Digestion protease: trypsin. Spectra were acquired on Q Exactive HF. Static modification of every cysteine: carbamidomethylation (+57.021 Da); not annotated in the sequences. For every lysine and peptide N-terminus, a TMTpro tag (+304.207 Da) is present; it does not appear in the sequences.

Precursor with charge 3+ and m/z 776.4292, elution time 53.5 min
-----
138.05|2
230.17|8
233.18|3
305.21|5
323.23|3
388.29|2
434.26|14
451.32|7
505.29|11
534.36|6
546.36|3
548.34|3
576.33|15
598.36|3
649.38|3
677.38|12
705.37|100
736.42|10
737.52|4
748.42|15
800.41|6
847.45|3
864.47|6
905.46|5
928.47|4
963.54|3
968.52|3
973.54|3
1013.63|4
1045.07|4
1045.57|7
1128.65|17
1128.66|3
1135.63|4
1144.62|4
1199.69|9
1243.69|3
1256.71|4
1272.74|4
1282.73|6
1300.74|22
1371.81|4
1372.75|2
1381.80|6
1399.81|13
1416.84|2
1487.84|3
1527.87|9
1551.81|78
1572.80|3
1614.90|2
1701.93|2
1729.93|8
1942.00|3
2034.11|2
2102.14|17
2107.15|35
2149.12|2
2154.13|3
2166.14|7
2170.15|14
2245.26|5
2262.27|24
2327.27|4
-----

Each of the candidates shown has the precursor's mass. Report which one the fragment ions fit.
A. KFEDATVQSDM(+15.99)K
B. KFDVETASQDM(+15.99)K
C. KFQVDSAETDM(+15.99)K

The peptide is KFEDATVQSDM(+15.99)K (A). b and y ions matched in the spectrum: 13 for A, 7 for B and 5 for C.

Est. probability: 0.99
Peak annotations: [(305.21, "whole tag"), (451.32, "y1"), (534.36, "y2-CH4SO"), (598.36, "y2"), (649.38, "y3-CH4SO"), (736.42, "y4-CH4SO"), (737.52, "b1"), (800.41, "y4"), (864.47, "y5-CH4SO"), (928.47, "y5"), (963.54, "y6-CH4SO"), (1013.63, "b3"), (1128.65, "b4"), (1135.63, "y8-CH4SO"), (1199.69, "b5"), (1272.74, "a6"), (1282.73, "b6-H2O"), (1300.74, "b6"), (1371.81, "a7"), (1381.80, "b7-H2O"), (1399.81, "b7"), (1527.87, "b8"), (1614.90, "b9"), (1701.93, "a10"), (1729.93, "b10"), (2327.27, "precursor")]